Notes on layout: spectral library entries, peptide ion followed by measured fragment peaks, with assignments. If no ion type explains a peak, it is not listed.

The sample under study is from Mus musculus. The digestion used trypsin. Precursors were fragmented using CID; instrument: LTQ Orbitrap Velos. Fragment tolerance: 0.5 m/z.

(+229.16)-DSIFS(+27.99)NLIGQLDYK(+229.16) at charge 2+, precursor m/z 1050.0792
376.24 , 210 = y1;
539.36 , 1000 = y2;
654.36 , 197 = y3;
767.50 , 223 = y4;
921.38 , 259 = b6;
952.50 , 980 = y6;
1034.58 , 687 = b7;
1035.51 , 432 = b7 isotope;
1041.07 , 393 = prec-H2O++;
1065.56 , 377 = y7;
1129.57 , 259 = b8-H2O;
1147.52 , 849 = b8;
1148.50 , 353 = b8 isotope;
1178.30 , 334 = y8;
1179.47 , 229 = y8 isotope;
1292.78 , 271 = y9;
1332.66 , 257 = b10;
1407.82 , 201 = y10;
1554.69 , 346 = y11;
1560.73 , 959 = b12;
1561.74 , 274 = b12 isotope;
1723.74 , 254 = b13
Confidence in the match: 85%